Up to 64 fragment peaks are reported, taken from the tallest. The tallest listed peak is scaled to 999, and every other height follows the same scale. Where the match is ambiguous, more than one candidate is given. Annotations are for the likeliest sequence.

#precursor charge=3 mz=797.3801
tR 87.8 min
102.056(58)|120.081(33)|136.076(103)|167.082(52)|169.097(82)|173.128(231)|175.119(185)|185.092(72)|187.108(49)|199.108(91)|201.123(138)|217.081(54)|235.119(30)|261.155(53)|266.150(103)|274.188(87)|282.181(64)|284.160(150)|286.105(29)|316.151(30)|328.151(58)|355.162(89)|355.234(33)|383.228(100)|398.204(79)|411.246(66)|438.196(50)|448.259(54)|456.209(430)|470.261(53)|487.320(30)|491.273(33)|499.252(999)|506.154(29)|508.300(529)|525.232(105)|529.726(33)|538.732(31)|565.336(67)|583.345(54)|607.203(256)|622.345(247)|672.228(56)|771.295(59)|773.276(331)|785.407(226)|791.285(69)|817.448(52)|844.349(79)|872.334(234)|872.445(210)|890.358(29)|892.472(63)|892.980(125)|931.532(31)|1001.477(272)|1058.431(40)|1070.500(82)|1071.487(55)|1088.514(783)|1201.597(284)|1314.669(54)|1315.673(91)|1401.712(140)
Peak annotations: y1 +R = 175.12, y2 +V = 274.19, y3 +H = 411.25, y4 +P = 508.30, y5 +N = 622.35, y6 +Y = 785.41, y7 +S = 872.45, y8 +E = 1001.48, y9 +S = 1088.51, y10 +L = 1201.60, y11 +L = 1314.67, y12 +S = 1401.71, y16 2+ = 892.47, b2 +TP = 199.11, b3 +E = 328.15, b4 +Q = 456.21, b5 +C(triox) = 607.20, b7 +PS = 791.29, b8 +V = 890.36, y4-NH3 = 491.27, y9-H2O = 1070.50, y9-NH3 = 1071.49, b4-H2O = 438.20, b7-H2O = 773.28, internal PS-H2O = 167.08, internal SV-H2O = 169.10, internal SL-CO = 173.13, internal PS = 185.09, internal SV = 187.11, internal SL = 201.12, internal SE = 217.08, internal PH = 235.12, internal PSV-H2O = 266.15, internal PSV = 284.16, internal PEQ = 355.16, internal PSVV = 383.23, internal PSVVS = 470.26, internal PEQC(triox) = 506.15, internal PSVVSL = 583.35, imm(E) = 102.06, imm(Y) = 136.08, y16 2+ iso1 = 892.98
Call: TPEQC(triox)PSVVSLLSESYNPHVR
Est. probability: 90%
Competing matches: none
Chemical formula: C101H160N28O37S
Calculated monoisotopic mass: 2389.1220 Da
Explained intensity: 73%
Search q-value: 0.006
From protein: 26S proteasome non-ATPase regulatory subunit 1 (PSMD1, Q99460)
Location: 629-649
Organism: Homo sapiens
Measured neutral mass: 2389.118 Da
Residues whose order the peaks leave open: T1-P2, P6-S7

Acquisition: The sample under study is from Homo sapiens. Proteins were proteolysed with trypsin. Run on Q Exactive, fragmented with HCD.